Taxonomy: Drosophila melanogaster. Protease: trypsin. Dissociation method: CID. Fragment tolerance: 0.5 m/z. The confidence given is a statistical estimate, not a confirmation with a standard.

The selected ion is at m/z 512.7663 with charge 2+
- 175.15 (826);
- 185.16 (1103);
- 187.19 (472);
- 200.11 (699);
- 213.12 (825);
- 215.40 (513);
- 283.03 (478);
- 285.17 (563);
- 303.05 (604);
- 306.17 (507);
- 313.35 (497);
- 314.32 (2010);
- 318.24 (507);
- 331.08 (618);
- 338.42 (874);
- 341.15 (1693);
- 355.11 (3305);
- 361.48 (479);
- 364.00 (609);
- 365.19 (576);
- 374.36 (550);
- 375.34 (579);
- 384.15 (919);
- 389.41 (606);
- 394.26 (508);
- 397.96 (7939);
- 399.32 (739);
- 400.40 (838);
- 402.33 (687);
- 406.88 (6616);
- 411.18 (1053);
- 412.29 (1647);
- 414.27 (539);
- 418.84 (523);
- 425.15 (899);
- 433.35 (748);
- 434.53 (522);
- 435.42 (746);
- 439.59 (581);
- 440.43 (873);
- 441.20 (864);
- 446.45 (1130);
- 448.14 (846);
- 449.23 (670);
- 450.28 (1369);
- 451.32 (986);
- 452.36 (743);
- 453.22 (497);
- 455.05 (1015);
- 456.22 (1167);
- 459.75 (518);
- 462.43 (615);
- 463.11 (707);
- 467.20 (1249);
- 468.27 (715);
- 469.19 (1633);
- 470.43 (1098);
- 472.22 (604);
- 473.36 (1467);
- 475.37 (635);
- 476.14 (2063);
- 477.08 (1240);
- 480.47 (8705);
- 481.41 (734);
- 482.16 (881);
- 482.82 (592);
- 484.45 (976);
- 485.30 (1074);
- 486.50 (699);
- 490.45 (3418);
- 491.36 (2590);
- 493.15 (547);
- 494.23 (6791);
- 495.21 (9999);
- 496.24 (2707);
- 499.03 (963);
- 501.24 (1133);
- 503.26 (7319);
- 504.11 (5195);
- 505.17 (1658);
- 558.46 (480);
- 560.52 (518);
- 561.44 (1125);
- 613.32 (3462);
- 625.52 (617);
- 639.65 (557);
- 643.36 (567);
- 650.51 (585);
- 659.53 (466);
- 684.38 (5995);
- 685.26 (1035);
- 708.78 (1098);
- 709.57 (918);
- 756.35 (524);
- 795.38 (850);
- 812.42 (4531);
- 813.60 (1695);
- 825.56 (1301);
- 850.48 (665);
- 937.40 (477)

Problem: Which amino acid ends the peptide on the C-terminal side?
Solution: Arginine, symbol R.

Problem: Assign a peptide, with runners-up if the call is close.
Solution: LVQAYM(ox)QR (0.99)

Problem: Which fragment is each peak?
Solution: y1 175.15, y3 450.28, y4 613.32, y5 684.38, y6 812.42, y6²⁺ 406.88, y7²⁺ 456.22, b2 213.12, b3 341.15, b4 412.29, b7 850.48, y2-H2O 285.17, y6-NH3 795.38, b4-H2O 394.26, a2 185.16, a3 313.35, y5 isotope 685.26, y6 isotope 813.60

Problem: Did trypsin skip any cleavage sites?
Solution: No missed sites.

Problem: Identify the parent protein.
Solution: Vitellogenin-1 (Yp1, P02843), residues 147 to 154.

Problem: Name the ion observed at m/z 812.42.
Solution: The annotation at m/z 812.42 is y6, which stands for the last 6 residues (QAYMQR), charge 1+.